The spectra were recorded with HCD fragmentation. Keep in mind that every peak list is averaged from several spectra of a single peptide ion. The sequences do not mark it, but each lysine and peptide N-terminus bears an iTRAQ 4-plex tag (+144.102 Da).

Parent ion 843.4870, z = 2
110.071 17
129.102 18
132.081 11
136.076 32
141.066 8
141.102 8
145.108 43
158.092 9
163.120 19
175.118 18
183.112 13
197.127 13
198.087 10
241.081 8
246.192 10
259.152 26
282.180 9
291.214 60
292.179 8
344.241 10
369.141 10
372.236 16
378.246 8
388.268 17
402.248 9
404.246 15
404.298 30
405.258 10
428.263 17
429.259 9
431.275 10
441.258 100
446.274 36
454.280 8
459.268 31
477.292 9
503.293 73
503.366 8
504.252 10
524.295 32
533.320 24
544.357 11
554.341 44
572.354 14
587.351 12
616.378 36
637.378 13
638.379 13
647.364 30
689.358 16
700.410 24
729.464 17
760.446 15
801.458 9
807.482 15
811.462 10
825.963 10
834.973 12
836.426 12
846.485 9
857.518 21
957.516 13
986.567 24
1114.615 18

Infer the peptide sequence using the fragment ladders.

The uncharged mass of the precursor at m/z 843.4870 (2+) is 1684.959 Da.

y ions, from the C-terminus, starting at water plus a proton (19.018):
y1 175.118: +156.100 = R
y(n) 446.274: +271.156 = a gap, not read here
y(n) 503.293: +57.019 = G
y(n) 616.378: +113.085 = L/I
y(n) 729.464: +113.086 = L/I
y(n) 857.518: +128.054 = Q
y(n) 986.567: +129.049 = E
y(n) 1114.615: +128.048 = Q
Between the last y ion and the whole peptide (MH+): 571.35 = a gap, not read here

b series | from N-terminus | start H+ (1.007):
b1 259.152: +258.145 = N with the terminal +144.10
b2 372.236: +113.084 = L/I
b3 459.268: +87.032 = S
b4 572.354: +113.086 = L/I
b5 700.410: +128.056 = Q
b7 957.516: +257.106 = perhaps A + W, or E + Q (order unknown)

Combined: NLSLQEQLLG[gap 271.156]R. These steps give only the mass of each gap. Mass does not tell L from I, so L stands for either.

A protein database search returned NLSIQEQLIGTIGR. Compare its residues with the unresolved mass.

Gap 271.156 -> TIG (271.153)
The whole peptide comes to 1684.959 Da, against 1684.959 measured.

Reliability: very strong, 99%
Ion assignments: cleaved tag 145.108, y1-NH3 158.092, y1 175.118, b1 259.152, a2 344.241, b2 372.236, y4-H2O 428.263, y8^2 429.259, a3 431.275, b3-H2O 441.258, y4 446.274, b3 459.268, y5 503.293, a4 544.357, b4-H2O 554.341, b4 572.354, y6 616.378, b5 700.410, y7 729.464, parent-NH3^2 834.973, y8 857.518, b7 957.516, y9 986.567, y10 1114.615